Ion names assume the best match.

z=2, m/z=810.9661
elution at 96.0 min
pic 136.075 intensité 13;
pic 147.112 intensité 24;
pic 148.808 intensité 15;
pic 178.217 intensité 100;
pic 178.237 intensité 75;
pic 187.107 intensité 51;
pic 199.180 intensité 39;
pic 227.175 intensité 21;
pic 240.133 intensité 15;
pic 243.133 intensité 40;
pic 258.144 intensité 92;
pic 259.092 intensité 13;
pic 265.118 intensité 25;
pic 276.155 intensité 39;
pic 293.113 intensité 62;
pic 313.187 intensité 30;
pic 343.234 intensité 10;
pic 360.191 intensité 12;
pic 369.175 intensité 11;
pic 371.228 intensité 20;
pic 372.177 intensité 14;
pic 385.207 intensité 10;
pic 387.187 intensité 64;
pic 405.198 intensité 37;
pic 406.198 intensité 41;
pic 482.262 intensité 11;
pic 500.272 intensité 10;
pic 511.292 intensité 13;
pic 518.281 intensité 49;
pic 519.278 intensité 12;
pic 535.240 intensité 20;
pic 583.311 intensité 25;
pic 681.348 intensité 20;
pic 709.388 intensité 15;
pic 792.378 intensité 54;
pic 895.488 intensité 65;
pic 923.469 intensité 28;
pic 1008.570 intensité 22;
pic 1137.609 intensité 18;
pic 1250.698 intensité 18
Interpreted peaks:
* 187.107 = y2 +PA
* 385.207 = y4 +PT
* 583.311 = y6 +PT
* 895.488 = y9 +PSK
* 1008.570 = y10 +L
* 1137.609 = y11 +E
* 1250.698 = y12 +L
* 258.144 = b3 +SGL
* 371.228 = b4 +L
* 240.133 = b3-H2O
* 343.234 = a4
* 313.187 = int. PSK
Proposed peptide: SGLLLELPSKPTPTPA [99%]
Mods: none
Formula: C74H125N17O23
Mass error: +2.6 ppm
Share of listed intensity explained: 30%
Cleavages seen: 8 of 15
Residues the ladder does not order: S1-L3, P8-K10, P11-T12, P13-T14, P15-A16

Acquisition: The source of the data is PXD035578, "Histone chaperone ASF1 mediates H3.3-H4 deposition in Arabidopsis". The sample is from Arabidopsis thaliana. Sample conditions: strain: Col-0; method: IP-MS, 140 min gradient, Orbitrap. Digestion enzyme: trypsin. Fragmentation type: HCD.